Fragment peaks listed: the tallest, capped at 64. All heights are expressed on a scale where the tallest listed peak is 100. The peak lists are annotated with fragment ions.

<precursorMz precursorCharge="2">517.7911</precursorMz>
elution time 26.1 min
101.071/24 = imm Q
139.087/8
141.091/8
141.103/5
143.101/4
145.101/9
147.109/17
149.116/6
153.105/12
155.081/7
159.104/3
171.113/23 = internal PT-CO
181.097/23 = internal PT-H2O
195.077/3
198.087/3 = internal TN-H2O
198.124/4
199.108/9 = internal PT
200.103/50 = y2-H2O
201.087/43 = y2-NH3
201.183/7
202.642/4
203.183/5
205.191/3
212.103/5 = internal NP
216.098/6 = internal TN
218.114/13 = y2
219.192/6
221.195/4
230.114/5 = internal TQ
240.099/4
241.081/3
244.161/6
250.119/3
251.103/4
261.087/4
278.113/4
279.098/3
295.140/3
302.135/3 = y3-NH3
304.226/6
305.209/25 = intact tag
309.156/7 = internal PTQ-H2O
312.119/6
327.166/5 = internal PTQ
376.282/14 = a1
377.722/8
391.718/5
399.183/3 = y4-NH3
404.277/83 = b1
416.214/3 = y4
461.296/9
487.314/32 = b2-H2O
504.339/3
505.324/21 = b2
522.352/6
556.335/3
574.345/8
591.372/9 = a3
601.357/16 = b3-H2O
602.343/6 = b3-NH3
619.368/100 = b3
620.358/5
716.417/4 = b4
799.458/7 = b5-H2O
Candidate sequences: {"(+304.21)-VTNPTQA": 0.95}
Modified residues: an iTRAQ 8-plex tag on the N-terminus
Calculated mass: 1033.5711 Da
Precursor error: -3.3 ppm
Share of listed intensity explained: 72%
Bond coverage: 5 of 6
Observed mass: 1033.568 Da

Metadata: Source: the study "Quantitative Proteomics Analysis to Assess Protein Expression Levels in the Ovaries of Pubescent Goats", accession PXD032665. Organism(s): Capra hircus. Sample details: strain: Anhui white goat; material: ovary; itraq mix: prepubertal and pubertal ovaries. Cleavage enzyme: trypsin. Spectra from Q Exactive HF.